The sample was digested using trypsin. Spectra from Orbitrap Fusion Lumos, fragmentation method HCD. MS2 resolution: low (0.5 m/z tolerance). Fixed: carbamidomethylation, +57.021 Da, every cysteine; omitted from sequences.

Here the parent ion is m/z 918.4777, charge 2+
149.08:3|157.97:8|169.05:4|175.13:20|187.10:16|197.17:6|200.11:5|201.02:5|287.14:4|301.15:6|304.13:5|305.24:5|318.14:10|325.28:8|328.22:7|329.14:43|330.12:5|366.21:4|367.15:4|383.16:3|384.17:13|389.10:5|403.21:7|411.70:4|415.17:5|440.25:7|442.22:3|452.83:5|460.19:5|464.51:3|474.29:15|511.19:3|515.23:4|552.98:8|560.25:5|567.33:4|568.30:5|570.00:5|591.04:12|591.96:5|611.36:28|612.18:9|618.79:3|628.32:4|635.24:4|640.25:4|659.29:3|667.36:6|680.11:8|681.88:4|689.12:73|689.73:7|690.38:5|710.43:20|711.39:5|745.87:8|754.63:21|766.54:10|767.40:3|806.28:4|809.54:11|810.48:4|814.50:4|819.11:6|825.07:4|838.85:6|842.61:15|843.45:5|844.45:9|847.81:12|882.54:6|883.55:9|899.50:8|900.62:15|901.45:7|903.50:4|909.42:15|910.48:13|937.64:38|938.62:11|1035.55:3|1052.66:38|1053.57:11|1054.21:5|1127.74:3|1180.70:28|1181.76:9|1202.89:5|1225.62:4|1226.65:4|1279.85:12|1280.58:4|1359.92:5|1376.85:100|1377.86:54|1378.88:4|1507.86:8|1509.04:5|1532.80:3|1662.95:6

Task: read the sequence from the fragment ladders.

The 2+ precursor ion, m/z 918.4777, has neutral mass 1834.941 Da.

y fragments, read from the C-terminus, starting with one water and one proton (19.018):
y1 175.13: +156.11 = R
y2 304.13: +129.00 = E
y3 403.21: +99.08 = V
y4 474.29: +71.08 = A
y5 611.36: +137.07 = H
y6 710.43: +99.07 = V
y7 809.54: +99.11 = V
y8 937.64: +128.10 = K/Q
y9 1052.66: +115.02 = D
y10 1180.70: +128.04 = K/Q
y11 1279.85: +99.15 = V
y12 1376.85: +97.00 = P
y13 1507.86: +131.01 = M
End of the y ladder to MH+: 328.09 = an unresolved gap

Reading the b ions from the N-terminus, with a proton (1.007) as the start:
b(n) 200.11: +199.10 = a gap that may be A + K/Q (this step gives no order)
b(n) 329.14: +129.03 = E
b(n) 460.19: +131.05 = M
b(n) 899.50: +439.31 = an unresolved gap
b(n) 1225.62: +326.12 = perhaps Y + Y
b(n) 1532.80: +307.18 = a gap that may be C(+57.02) + F, or C(+57.02) + M(+15.99) (this step gives no order)
Gap from the last b ion to MH+ - H2O: 285.14 = a gap that may be E + R, or V + W (this step gives no order)

That gives {199.10}EMPV(K/Q)D(K/Q)VVHAVER; these steps do not settle the rest.

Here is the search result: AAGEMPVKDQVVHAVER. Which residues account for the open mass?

The gap of 199.10 is AAG, calculated 199.096.
The peptide's calculated mass is 1834.936 Da.

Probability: 99%
Interpreted peaks:
ion	m/z
y1	175.13
b3	200.11
y2-NH3	287.14
a4	301.15
y2	304.13
b4	329.14
y3	403.21
b5-H2O	442.22
b5	460.19
y4	474.29
y10^2	591.04
y5	611.36
y5+i	612.18
a7	628.32
y12^2	689.12
y6	710.43
y6+i	711.39
y13^2	754.63
b8-H2O	766.54
y7	809.54
y7+i	810.48
y14^2	819.11
y15^2	847.81
b9-NH3	882.54
b9	899.50
parent-H2O^2	909.42
y8	937.64
y8+i	938.62
y9-NH3	1035.55
y9	1052.66
y9+i	1053.57
y10	1180.70
y10+i	1181.76
b12	1225.62
b12+i	1226.65
y11	1279.85
y12	1376.85
y12+i	1377.86
y13	1507.86
y13+i	1509.04
b15	1532.80